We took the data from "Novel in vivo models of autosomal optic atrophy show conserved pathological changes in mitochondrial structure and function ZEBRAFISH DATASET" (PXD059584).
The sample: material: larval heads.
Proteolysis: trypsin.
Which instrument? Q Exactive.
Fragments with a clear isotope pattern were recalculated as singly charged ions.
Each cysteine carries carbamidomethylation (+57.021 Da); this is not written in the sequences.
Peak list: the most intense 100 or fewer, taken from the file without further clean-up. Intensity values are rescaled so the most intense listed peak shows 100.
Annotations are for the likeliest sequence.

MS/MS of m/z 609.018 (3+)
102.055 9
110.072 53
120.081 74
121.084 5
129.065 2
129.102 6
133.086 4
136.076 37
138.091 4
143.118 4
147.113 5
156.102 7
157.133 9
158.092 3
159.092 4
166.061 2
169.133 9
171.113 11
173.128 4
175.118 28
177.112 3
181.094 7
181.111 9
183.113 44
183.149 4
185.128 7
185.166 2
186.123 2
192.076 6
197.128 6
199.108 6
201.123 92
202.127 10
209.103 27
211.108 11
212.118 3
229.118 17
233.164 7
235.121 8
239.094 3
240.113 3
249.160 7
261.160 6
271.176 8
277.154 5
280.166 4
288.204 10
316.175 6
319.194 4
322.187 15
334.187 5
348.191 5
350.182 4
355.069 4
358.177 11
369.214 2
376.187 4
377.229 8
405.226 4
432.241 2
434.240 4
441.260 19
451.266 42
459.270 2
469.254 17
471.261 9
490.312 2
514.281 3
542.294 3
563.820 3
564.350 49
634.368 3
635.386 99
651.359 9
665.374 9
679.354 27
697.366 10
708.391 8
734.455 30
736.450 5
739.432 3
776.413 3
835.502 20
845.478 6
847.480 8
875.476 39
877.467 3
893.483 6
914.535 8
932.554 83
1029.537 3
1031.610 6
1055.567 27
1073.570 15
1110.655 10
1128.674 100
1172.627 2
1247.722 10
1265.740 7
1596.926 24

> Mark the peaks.
y(1) +R = 175.118; y(2) +I = 288.204; y(3) +Y = 451.266; y(4) +L = 564.350; y(5) +A = 635.386; y(6) +V = 734.455; y(7) +T = 835.502; y(8) +P = 932.554; y(10) +PV = 1128.674; y(11) +H = 1265.740; y(14) +FLA = 1596.926; b(2) +EV = 229.118; b(3) +F = 376.187; b(6) +LAH = 697.366; b(8) +PV = 893.483; y(1)-NH3 = 158.092; y(2)-NH3 = 271.176; y(3)-NH3 = 434.240; y(8)-H2O = 914.535; y(10)-H2O = 1110.655; y(11)-H2O = 1247.722; b(2)-H2O = 211.108; b(3)-H2O = 358.177; b(4)-H2O = 471.261; b(5)-H2O = 542.294; b(6)-H2O = 679.354; b(7)-H2O = 776.413; b(8)-H2O = 875.476; b(10)-H2O = 1073.570; a(1) = 102.055; a(2) = 201.123; a(3) = 348.191; VA-CO internal = 143.118; LA-CO internal = 157.133; PV-CO internal = 169.133; VA internal = 171.113; LA internal = 185.128; PV internal = 197.128; PT internal = 199.108; AH internal = 209.103; FL-CO internal = 233.164; HP internal = 235.121; LY-CO internal = 249.160; FL internal = 261.160; LY internal = 277.154; LAH internal = 322.187; HPV internal = 334.187; PTVA internal = 369.214; AHPV internal = 405.226; FLAH internal = 469.254; H immonium = 110.072; F immonium = 120.081; Y immonium = 136.076; F immonium isotope = 121.084; a(2) isotope = 202.127

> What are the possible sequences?
EVFLAHPVPTVALYIR (0.99)

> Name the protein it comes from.
Dehydrogenase/reductase SDR family member 7C-A (dhrs7ca, A8E5C5), residues 284 to 299.

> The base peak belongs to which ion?
It is y(10) at m/z 1128.674: the last 10 residues (PVPTVALYIR), charge 1+.

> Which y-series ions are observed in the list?
y1, y2, y3, y4, y5, y6, y7, y8, y10, y11 and y14.

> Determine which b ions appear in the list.
b2, b3, b6 and b8.